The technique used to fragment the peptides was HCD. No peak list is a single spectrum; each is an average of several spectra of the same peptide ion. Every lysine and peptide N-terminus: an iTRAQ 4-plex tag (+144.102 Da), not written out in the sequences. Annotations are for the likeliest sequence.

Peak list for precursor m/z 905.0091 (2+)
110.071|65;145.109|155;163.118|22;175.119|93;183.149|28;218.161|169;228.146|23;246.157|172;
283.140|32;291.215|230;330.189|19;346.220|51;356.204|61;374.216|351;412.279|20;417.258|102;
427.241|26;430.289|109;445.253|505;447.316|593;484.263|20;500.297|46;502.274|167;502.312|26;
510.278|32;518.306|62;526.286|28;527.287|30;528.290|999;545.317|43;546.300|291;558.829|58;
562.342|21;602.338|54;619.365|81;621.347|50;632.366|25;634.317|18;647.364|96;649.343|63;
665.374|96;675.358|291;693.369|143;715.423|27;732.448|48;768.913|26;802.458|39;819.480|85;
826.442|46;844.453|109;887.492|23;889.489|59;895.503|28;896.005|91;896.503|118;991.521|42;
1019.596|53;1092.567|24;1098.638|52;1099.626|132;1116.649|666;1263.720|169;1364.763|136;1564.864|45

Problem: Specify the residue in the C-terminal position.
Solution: K, that is, lysine.

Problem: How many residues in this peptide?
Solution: 14 residues in total.

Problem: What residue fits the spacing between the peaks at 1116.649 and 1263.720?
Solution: Difference 147.071, in line with phenylalanine (F) (residue mass 147.068).

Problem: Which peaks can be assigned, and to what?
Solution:
291.215 y_1
447.316 y_2
562.342 y_3
619.365 y_4
732.448 y_5
819.480 y_6
1019.596 y_8
1116.649 y_9
558.829 y_9++
1263.720 y_10
632.366 y_10++
1364.763 y_11
246.157 b_1
374.216 b_2
445.253 b_3
546.300 b_4
693.369 b_5
430.289 y_2-NH3
545.317 y_3-NH3
602.338 y_4-NH3
715.423 y_5-NH3
802.458 y_6-NH3
889.489 y_7-NH3
1098.638 y_9-H2O
1099.626 y_9-NH3
356.204 b_2-H2O
427.241 b_3-H2O
528.290 b_4-H2O
675.358 b_5-H2O
218.161 a_1
346.220 a_2
417.258 a_3
518.306 a_4
665.374 a_5
896.005 p-H2O++
896.503 p-NH3++
145.109 intact tag

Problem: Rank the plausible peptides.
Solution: TQATFPISSLGDRK
Probability: 0.99

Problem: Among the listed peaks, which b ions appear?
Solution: b1, b2, b3, b4 and b5.

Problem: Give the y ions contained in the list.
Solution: y1, y2, y3, y4, y5, y6, y8, y9, y10 and y11.

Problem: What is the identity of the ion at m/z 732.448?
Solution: Peak m/z 732.448 -> y_5: the last 5 residues (LGDRK), charge 1+.